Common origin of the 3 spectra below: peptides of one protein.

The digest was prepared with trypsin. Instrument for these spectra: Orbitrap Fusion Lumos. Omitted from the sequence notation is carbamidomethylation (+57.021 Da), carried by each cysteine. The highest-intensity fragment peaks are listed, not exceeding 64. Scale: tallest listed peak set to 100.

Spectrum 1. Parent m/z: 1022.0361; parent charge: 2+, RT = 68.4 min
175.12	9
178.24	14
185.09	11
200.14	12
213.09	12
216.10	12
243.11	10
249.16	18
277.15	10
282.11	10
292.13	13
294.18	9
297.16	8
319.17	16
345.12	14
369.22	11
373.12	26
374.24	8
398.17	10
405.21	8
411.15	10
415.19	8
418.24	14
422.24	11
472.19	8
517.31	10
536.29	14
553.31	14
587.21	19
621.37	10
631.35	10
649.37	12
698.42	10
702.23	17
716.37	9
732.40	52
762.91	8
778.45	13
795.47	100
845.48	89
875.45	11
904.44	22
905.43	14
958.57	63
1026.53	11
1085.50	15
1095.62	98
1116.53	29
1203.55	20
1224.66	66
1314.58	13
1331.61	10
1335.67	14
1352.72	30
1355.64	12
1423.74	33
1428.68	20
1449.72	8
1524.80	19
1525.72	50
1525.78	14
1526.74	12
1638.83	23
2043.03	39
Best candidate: IYQNTAQEHIITNVVSGR
Match confidence: 99%
Next best: nothing close
Peaks accounted for:
175.12	y1
216.10	int. NT
243.11	int. QN
249.16	a2
277.15	b2
292.13	int. YQ
319.17	y3
405.21	b3
415.19	int. QNTA
418.24	y4
517.31	y5
631.35	y6
732.40	y7
762.91	y14++
845.48	y8
875.45	y16-NH3++
958.57	y9
1085.50	b9
1095.62	y10
1224.66	y11
1352.72	y12
1423.74	y13
1524.80	y14
1526.74	b13
1638.83	y15

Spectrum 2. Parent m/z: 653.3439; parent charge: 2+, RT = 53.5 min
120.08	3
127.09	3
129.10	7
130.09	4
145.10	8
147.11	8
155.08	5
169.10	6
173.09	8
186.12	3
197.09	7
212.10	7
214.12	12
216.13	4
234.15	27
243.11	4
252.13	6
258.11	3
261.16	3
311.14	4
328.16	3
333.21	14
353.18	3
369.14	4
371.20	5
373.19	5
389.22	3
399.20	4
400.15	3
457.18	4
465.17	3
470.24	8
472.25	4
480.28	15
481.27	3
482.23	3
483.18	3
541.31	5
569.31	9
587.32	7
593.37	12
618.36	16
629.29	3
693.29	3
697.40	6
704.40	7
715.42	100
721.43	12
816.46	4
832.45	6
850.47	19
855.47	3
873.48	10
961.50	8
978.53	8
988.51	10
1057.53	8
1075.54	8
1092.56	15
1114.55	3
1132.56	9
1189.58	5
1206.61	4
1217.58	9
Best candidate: VNNQEQLFVSK
Match confidence: 99%
Next best: nothing close
Peaks accounted for:
120.08	F immonium
129.10	y1-H2O
130.09	y1-NH3
147.11	y1
186.12	a2
197.09	b2-NH3
214.12	b2
216.13	y2-H2O
234.15	y2
311.14	b3-NH3
328.16	b3
333.21	y3
389.22	int. QLF
480.28	y4
593.37	y5
704.40	y6-NH3
721.43	y6
832.45	y7-H2O
850.47	y7
961.50	y8-NH3
978.53	y8
1075.54	y9-NH3
1092.56	y9
1189.58	y10-NH3
1206.61	y10
Likely co-fragmented peptide: ATGSDGTPPGFAVK [z=2] - b2 173.09, y6 618.36, y7 715.42, y8 816.46, y9 873.48, y10 988.51, y12 1132.56

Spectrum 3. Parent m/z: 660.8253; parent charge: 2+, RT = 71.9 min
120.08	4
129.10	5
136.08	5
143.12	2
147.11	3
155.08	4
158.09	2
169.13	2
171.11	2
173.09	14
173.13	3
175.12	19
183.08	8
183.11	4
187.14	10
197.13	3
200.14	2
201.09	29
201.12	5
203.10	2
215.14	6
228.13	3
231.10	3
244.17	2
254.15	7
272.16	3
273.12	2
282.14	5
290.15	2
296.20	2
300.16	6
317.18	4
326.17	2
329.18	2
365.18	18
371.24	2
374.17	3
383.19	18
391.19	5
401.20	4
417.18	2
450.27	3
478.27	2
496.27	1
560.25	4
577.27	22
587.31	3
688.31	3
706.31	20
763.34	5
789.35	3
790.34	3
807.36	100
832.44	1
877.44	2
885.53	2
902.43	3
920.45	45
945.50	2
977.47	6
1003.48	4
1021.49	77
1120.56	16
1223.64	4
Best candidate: EAVTITEWTDR
Match confidence: 99%
Next best: nothing close
Peaks accounted for:
143.12	int. AV-CO
158.09	y1-NH3
171.11	int. AV
173.09	a2
173.13	int. VT-CO
175.12	y1
183.08	b2-H2O
183.11	int. VT-H2O
187.14	int. TI-CO
197.13	int. TI-H2O
201.09	b2
201.12	int. VT
203.10	int. TE-CO
215.14	int. TI
231.10	int. TE
272.16	a3
273.12	y2-NH3
282.14	b3-H2O
290.15	y2
300.16	b3
374.17	y3-NH3
383.19	b4-H2O
391.19	y3
401.20	b4
496.27	b5-H2O
560.25	y4-NH3
577.27	y4
688.31	y5-H2O
706.31	y5
789.35	y6-H2O
790.34	y6-NH3
807.36	y6
902.43	y7-H2O
920.45	y7
1003.48	y8-H2O
1021.49	y8
1120.56	y9

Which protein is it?
Galactose mutarotase (g.3643, A0A1B6GSJ5, Cuerna arida).

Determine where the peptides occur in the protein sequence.
VNNQEQLFVSK (14-24), EAVTITEWTDR (167-177), IYQNTAQEHIITNVVSGR (178-195).

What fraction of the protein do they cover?
40/257 residues (16%).